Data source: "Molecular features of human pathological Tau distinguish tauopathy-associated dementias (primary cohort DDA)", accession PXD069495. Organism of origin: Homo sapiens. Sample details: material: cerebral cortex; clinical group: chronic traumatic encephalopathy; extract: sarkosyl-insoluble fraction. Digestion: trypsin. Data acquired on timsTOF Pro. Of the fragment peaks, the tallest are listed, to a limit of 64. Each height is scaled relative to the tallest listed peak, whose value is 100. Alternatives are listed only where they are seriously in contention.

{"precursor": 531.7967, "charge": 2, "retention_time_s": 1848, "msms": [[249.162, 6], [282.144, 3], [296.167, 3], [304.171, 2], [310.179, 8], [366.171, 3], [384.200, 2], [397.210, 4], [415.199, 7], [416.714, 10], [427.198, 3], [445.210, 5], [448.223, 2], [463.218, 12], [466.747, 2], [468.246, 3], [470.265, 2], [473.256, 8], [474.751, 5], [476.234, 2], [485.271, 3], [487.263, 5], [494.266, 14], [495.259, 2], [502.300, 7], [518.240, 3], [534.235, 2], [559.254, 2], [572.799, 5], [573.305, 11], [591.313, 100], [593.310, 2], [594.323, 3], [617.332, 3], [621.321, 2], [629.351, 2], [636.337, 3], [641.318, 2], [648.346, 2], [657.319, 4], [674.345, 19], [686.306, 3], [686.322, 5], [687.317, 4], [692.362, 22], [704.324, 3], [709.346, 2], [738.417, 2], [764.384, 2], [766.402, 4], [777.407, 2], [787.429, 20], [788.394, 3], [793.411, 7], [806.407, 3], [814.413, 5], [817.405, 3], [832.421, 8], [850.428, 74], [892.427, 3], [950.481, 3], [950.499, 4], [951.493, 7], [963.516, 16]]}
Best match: VLGTTPPSYK
Reliability: 99%
Monoisotopic mass: 1061.5757 Da
Cleavages seen: 8 of 9
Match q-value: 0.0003
Source protein: Hyaluronan and proteoglycan link protein 2 (HAPLN2, Q9GZV7)
Termini: one end was not made by the enzyme
Residues the ladder does not order: Y9-K10
Annotated peaks: 310.179 [y2 +YK]; 397.210 [y3 +S]; 494.266 [y4 +P]; 591.313 [y5 +P]; 692.362 [y6 +T]; 793.411 [y7 +T]; 850.428 [y8 +G]; 963.516 [y9 +L]; 573.305 [y5-H2O]; 674.345 [y6-H2O]; 832.421 [y8-H2O]; 416.714 [y8-H2O++]; 473.256 [y9-H2O++]; 282.144 [PPS internal]; 445.210 [PPSY internal]